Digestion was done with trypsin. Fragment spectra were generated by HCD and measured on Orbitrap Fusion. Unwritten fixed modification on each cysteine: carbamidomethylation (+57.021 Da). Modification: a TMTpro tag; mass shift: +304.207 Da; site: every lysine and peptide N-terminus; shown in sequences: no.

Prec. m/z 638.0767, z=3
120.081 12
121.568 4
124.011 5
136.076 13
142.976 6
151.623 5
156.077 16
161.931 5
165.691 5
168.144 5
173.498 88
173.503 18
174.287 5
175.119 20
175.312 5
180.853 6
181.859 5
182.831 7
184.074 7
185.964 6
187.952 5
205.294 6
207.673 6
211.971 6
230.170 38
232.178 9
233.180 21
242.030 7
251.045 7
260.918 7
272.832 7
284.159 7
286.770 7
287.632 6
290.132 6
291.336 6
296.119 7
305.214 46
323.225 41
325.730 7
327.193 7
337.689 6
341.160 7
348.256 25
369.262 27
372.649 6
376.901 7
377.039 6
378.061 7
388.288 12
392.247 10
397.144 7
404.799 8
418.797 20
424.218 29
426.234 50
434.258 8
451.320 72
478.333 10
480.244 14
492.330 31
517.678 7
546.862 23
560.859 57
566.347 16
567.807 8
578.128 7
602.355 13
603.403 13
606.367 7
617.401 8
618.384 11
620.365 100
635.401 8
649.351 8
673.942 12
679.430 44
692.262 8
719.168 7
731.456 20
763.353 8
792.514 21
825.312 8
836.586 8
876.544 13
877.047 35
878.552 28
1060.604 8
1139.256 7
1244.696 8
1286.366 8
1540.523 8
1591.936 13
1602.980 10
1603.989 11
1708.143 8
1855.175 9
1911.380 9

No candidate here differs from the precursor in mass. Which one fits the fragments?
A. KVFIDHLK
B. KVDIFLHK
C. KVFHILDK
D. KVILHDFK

C, sequence KVFHILDK. Matched fragment ions of the b and y series: 6 for A, 5 for B, 12 for C and 5 for D.

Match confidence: 0.99
Peak annotations: 451.320: y1 | 566.347: y2 | 679.430: y3 | 792.514: y4 | 369.262: b1^2 | 836.586: b2 | 418.797: b2^2 | 492.330: b3^2 | 560.859: b4^2 | 617.401: b5^2 | 673.942: b6^2 | 731.456: b7^2 | 120.081: imm(F) | 305.214: whole tag